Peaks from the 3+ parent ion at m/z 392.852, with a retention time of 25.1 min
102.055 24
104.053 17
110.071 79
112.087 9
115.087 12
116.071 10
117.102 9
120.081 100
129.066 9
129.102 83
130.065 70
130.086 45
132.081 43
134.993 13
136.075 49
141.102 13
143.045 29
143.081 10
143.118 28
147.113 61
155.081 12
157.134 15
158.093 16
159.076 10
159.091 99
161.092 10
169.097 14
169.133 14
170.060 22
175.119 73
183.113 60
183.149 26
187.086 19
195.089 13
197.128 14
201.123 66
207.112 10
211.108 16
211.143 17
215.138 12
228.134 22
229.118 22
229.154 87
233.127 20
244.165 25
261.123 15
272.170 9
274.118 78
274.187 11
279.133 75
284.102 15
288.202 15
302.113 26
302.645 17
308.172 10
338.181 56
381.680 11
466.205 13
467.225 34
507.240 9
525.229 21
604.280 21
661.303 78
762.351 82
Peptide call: LDWTGHEYR
Estimated probability: 0.99
Modifications: none | Elemental formula: C53H73N15O16 | Calculated mass: 1175.5360 Da | Share of listed intensity explained: 38% | Bonds covered: 7 of 8 | Stretches of unproven order: L1-D2
Annotated peaks:
102.06	immonium E
110.07	immonium H
112.09	immonium R-17
136.08	immonium Y
158.09	y1-17
159.09	immonium W
175.12	y1
201.12	a2
211.11	b2-18
229.12	b2
302.65	y4^2
338.18	y2
381.68	y6^2
466.21	y7-17^2
467.23	y3
604.28	y4
661.30	y5
762.35	y6

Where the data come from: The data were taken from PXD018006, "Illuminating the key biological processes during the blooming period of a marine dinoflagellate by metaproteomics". Organism(s): Prorocentrum donghaiense. Experimental condition: material: cells (field phytoplankton); setting: coastal sea, dinoflagellate bloom area; extract: tryptic peptides, high-pH reversed-phase fraction. Digestion enzyme: trypsin. Spectra were acquired by HCD fragmentation; the instrument was Q Exactive HF.